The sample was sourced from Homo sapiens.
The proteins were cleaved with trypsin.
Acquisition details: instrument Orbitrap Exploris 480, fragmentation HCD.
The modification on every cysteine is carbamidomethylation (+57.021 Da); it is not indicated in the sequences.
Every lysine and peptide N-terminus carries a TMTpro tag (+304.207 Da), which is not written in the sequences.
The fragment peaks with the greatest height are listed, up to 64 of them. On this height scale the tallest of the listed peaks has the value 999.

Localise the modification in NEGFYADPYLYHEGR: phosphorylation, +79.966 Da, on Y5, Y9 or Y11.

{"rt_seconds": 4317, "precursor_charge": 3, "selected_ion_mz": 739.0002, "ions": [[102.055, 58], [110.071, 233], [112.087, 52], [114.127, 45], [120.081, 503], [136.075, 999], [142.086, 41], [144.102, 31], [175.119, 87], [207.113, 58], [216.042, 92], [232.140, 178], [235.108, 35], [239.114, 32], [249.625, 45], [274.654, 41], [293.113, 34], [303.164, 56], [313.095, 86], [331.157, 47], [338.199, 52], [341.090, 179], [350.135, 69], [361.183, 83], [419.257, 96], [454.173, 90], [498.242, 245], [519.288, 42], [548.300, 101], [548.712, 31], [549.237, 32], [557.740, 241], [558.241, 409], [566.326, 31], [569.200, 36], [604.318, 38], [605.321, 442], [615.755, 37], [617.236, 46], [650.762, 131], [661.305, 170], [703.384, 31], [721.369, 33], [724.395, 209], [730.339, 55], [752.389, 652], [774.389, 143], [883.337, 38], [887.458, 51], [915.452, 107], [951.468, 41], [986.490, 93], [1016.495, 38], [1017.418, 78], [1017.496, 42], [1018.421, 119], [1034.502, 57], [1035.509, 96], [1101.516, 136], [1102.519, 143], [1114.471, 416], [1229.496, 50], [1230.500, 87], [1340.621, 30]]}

Placement on Y9 fits y5^2 at 331.157, y5 at 661.305 and y6 at 774.389; placement on Y11 does not. The fragment evidence, y8^2 at 557.740, b7 at 1101.516 and y8 at 1114.471, agrees with Y9 but not with Y5. Answer: Y9 (NEGFYADPY(ph)LYHEGR).

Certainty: very high, 99%
Annotated peaks: 102.06 immonium E, 110.07 immonium H, 112.09 immonium R-NH3, 120.08 immonium F, 136.08 immonium Y, 175.12 y1, 207.11 int. YA-CO, 216.04 immonium Y(ph), 232.14 y2, 235.11 int. YA, 249.63 y4^2, 313.10 int. PY(ph)-CO, 331.16 y5^2, 341.09 int. PY(ph), 350.14 int. YAD, 361.18 y3, 419.26 b1, 454.17 int. PY(ph)L, 498.24 y4, 548.30 b2, 557.74 y8^2, 569.20 int. DPY(ph)L, 605.32 b3, 617.24 int. PY(ph)LY, 661.31 y5, 724.40 a4, 752.39 b4, 774.39 y6, 883.34 int. PY(ph)LYHE, 887.46 a5, 915.45 b5, 986.49 b6, 1017.42 y7, 1101.52 b7, 1102.52 b7 13C, 1114.47 y8, 1229.50 y9